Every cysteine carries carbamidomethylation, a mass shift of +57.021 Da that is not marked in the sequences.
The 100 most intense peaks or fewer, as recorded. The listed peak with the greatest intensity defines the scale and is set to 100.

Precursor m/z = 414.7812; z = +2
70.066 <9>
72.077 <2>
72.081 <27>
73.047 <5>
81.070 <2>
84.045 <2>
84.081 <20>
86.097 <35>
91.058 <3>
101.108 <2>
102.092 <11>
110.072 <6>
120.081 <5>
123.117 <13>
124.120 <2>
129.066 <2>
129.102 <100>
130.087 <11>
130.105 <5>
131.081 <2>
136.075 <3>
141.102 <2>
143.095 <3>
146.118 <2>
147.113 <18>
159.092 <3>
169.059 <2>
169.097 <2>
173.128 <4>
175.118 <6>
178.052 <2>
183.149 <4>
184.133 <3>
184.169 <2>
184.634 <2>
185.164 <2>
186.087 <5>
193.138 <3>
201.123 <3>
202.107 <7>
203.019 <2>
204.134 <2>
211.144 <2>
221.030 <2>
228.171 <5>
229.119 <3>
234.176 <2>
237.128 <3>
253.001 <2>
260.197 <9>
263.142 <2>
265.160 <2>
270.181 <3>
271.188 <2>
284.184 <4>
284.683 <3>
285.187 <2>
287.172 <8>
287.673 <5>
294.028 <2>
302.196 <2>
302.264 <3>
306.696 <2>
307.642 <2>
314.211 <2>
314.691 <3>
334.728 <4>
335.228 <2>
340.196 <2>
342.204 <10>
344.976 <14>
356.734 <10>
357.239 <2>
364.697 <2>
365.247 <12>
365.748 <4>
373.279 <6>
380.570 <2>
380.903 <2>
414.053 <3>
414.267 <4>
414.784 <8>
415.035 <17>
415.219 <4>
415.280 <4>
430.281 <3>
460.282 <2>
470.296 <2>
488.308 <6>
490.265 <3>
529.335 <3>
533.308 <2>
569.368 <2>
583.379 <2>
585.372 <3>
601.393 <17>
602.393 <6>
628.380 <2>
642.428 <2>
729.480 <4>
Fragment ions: 72.081 -> immonium V | 84.081 -> immonium K-NH3 | 86.097 -> immonium L/I | 101.108 -> immonium K | 129.102 -> y1-H2O | 130.087 -> y1-NH3 | 130.105 -> y1-H2O 13C | 147.113 -> y1 | 211.144 -> b2-NH3 | 228.171 -> b2 | 260.197 -> y2 | 342.204 -> internal IDI | 356.734 -> y6-NH3^2 | 357.239 -> y6-NH3^2 13C | 365.247 -> y6^2 | 365.748 -> y6^2 13C | 373.279 -> y3 | 414.784 -> precursor^2 | 470.296 -> y4-H2O | 488.308 -> y4 | 569.368 -> b5 | 583.379 -> y5-H2O | 601.393 -> y5 | 602.393 -> y5 13C | 729.480 -> y6
Best candidate: VKIDILK
Probability correct: 99%
Modified residues: none | Chemical formula: C39H73N9O10 | Bonds covered: 6 of 6 | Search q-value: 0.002 | Precursor neutral mass: 827.548 Da | Residues whose order the peaks leave open: none

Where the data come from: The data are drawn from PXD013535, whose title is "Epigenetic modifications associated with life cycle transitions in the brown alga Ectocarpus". Biological source: Ectocarpus siliculosus. Conditions of this sample: strain: Ec32; material: histones from isolated nuclei; extract: acid-extracted histones, SDS-PAGE gel band, protease digest. Digestion: trypsin. Spectra from Q Exactive HF-X, fragmentation method HCD.